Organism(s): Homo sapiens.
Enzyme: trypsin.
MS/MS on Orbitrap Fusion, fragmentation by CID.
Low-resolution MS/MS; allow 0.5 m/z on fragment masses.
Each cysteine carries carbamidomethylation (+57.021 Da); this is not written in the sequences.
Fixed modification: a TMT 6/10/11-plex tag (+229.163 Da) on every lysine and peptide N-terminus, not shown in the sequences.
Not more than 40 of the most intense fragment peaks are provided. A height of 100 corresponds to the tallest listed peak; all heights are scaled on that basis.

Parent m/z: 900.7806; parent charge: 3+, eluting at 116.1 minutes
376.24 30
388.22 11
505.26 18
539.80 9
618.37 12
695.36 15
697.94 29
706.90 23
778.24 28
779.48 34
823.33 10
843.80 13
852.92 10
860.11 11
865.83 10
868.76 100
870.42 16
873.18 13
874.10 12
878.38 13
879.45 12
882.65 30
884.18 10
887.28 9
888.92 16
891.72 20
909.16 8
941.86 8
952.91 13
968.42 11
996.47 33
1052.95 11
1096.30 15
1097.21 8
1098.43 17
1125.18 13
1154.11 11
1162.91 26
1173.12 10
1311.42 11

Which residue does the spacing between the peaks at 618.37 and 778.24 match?
Difference 159.87, in line with cysteine (C) with carbamidomethylation (residue mass 160.03).

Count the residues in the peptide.
20 residues in total.

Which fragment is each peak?
376.24 (y1); 388.22 (b2); 505.26 (y2); 618.37 (y3); 695.36 (b5); 697.94 (b12-H2O 2+); 706.90 (b12 2+); 778.24 (y4); 779.48 (b13-H2O 2+); 823.33 (b6); 852.92 (b14 2+); 952.91 (b16-H2O 2+); 996.47 (y6); 1098.43 (b18 2+); 1154.11 (b19-H2O 2+); 1162.91 (b19 2+)

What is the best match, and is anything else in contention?
ASPPLQDSASQTYESMCLEK
Reliability: 0.99
Close rivals: none

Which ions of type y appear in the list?
y1, y2, y3, y4 and y6.